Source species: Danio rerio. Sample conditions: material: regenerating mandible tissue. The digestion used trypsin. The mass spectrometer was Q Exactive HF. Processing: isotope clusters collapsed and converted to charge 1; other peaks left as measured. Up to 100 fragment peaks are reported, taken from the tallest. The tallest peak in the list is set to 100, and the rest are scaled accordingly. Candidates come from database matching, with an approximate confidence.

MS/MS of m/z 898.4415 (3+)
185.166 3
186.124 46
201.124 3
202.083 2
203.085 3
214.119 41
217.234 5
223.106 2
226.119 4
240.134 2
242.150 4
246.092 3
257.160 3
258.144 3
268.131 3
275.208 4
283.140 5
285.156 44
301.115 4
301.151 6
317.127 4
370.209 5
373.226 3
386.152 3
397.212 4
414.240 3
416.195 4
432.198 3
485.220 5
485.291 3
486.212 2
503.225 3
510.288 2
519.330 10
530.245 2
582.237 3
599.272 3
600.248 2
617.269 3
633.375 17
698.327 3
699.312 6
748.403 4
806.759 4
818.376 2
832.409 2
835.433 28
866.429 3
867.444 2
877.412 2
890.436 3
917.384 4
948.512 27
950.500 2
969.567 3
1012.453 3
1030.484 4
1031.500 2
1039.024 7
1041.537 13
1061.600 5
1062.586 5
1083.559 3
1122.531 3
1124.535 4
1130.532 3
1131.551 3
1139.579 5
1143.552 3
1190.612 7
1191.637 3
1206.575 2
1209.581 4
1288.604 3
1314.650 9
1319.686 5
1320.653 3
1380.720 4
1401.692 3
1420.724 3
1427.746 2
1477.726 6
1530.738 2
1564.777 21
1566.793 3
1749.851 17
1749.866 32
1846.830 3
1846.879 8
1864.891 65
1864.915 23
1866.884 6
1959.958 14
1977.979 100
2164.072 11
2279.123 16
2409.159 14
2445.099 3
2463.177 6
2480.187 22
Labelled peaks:
- 186.124: a2
- 201.124: int(IS)
- 202.083: int(NS)
- 203.085: int(AM)
- 214.119: b2
- 246.092: int(MN)
- 257.160: a3
- 268.131: b3-NH3
- 275.208: y2
- 283.140: int(NSV-H2O)
- 285.156: b3
- 301.115: int(N(deam)GQ)
- 301.151: int(NSV)
- 317.127: int(AMN)
- 373.226: int(PFK)
- 416.195: b4
- 519.330: y4
- 530.245: b5
- 600.248: b6-NH3
- 617.269: b6
- 633.375: y5
- 698.327: b7-H2O
- 699.312: b7-NH3
- 748.403: y6
- 835.433: y7
- 866.429: y16-H2O²⁺
- 948.512: y8
- 1039.024: y19²⁺
- 1061.600: y9
- 1139.579: y21²⁺
- 1319.686: y11
- 1420.724: y12
- 1564.777: y14
- 1749.866: y16
- 1846.879: y17-H2O
- 1864.891: y17
- 1959.958: y18-H2O
- 1977.979: y18
- 2164.072: y20
- 2409.159: y22
- 2463.177: y23-NH3
- 2480.187: y23
Proposed peptide: NVAMNSVIN(deam)GQSGTEEIISDNPFKK
P(correct): 99%
Other contenders: none
Modifications: deamidation on N9
Calculated monoisotopic mass: 2692.3014 Da
Precursor error: +0.5 ppm
Explained intensity: 70%
Backbone bonds with an ion: 18 of 24
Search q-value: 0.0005
Measured neutral mass: 2692.303 Da